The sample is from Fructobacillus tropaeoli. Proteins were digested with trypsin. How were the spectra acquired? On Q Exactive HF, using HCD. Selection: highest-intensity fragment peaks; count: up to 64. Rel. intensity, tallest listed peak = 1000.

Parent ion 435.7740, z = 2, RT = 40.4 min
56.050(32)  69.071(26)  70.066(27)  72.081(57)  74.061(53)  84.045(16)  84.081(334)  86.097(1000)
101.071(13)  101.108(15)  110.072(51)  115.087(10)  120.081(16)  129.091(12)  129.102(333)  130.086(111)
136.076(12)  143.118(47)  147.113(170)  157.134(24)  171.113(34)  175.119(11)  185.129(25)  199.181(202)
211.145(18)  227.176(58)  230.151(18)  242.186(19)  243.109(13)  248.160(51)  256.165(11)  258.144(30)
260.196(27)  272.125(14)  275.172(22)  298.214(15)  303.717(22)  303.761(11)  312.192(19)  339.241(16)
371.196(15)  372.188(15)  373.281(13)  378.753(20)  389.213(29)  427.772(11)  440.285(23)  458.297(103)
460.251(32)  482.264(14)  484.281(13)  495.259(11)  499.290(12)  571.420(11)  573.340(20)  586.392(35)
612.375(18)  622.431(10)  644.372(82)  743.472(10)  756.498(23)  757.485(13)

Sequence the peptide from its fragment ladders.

Precursor (2+) at m/z 435.7740: neutral mass 869.533 Da.

y fragments, read from the C-terminus, starting with one water and one proton (19.018):
y1 147.113: +128.095 = K
y2 275.172: +128.059 = Q
y3 389.213: +114.041 = N
y4 460.251: +71.038 = A
y5 573.340: +113.089 = L/I
y6 644.372: +71.032 = A
Gap between the last y ion and the whole peptide (MH+): 226.17 = a gap consistent with L/I + L/I

b-ion ladder, read starting at the N-terminus, from a single proton (1.007):
b2 227.176: +226.169 = a gap consistent with L/I + L/I
b3 298.214: +71.038 = A

The steps fix <226.169>ALANQK, where a mass stands for residues that they leave open. L stands for leucine or isoleucine, which have the same mass.

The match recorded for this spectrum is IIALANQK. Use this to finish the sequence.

226.169 Da is II, whose residues add up to 226.168.
The peptide's calculated mass is 869.533 Da.

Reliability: firm, 99%
Fragment matches: 147.11 (y1) | 275.17 (y2) | 389.21 (y3) | 460.25 (y4) | 573.34 (y5) | 644.37 (y6) | 227.18 (b2) | 298.21 (b3) | 129.10 (y1-18) | 130.09 (y1-17) | 258.14 (y2-17) | 372.19 (y3-17) | 199.18 (a2) | 157.13 (int. IA-28) | 185.13 (int. IA) | 243.11 (int. NQ) | 256.17 (int. ALA) | 84.05 (immonium Q-17) | 84.08 (immonium K-17) | 86.10 (immonium L/I) | 101.07 (immonium Q) | 101.11 (immonium K)
Probably co-isolated: LGIKPITK, charge 2, m/z 435.29; its peaks: 171.11 (b2) | 248.16 (y2) | 458.30 (y4) | 586.39 (y5) | 622.43 (b6) | 756.50 (y7)